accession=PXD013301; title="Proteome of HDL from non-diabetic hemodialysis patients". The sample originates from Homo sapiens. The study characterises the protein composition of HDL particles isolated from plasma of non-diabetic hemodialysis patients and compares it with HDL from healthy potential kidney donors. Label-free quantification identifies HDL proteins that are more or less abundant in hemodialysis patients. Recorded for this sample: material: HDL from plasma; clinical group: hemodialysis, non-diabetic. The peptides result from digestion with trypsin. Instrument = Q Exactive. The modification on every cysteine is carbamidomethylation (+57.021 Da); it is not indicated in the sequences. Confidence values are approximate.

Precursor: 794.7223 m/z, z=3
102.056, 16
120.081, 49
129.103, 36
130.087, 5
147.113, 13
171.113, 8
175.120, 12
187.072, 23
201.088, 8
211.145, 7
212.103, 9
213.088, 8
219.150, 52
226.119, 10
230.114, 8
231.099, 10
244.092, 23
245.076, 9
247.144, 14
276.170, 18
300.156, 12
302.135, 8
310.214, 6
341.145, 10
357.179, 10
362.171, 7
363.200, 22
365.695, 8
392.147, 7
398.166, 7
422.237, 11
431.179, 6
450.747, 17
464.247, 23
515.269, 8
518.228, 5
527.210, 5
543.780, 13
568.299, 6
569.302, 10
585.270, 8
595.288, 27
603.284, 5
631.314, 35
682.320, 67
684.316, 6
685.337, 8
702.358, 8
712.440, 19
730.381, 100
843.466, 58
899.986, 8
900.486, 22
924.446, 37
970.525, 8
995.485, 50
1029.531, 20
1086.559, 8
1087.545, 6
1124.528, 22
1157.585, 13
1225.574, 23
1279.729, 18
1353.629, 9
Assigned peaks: y1 (175.120), y2 (276.170), y3 (363.200), y4 (464.247), y5 (595.288), y6 (682.320), y8 (924.446), y9 (995.485), y10 (1124.528), y11 (1225.574), y13 (1353.629), b5 (518.228), b6 (631.314), b7 (730.381), b8 (843.466), b9 (900.486), b10 (1029.531), b11 (1086.559), b12 (1157.585), int. LG (171.113), int. GE (187.072), int. EA (201.088), int. GAT-H2O (212.103), int. TE-H2O (213.088), int. GAT (230.114), int. TE (231.099), int. GEG (244.092), int. LGE (300.156), int. ATE (302.135), int. LGEG (357.179), int. TEAE (431.179), E immonium (102.056)
Sequences that fit:
1. M[Oxidation]T[Dehydrated]VSTLVLGEGATEAEISMTSTR - outside chance
2. M[Oxidation]TVST[Dehydrated]LVLGEGATEAEISMTSTR - outside chance
3. M[Oxidation]TVS[Dehydrated]TLVLGEGATEAEISMTSTR - outside chance
Source protein: Protein AMBP (AMBP, P02760)
Position in protein: 63-85
Precursor neutral mass: 2381.145 Da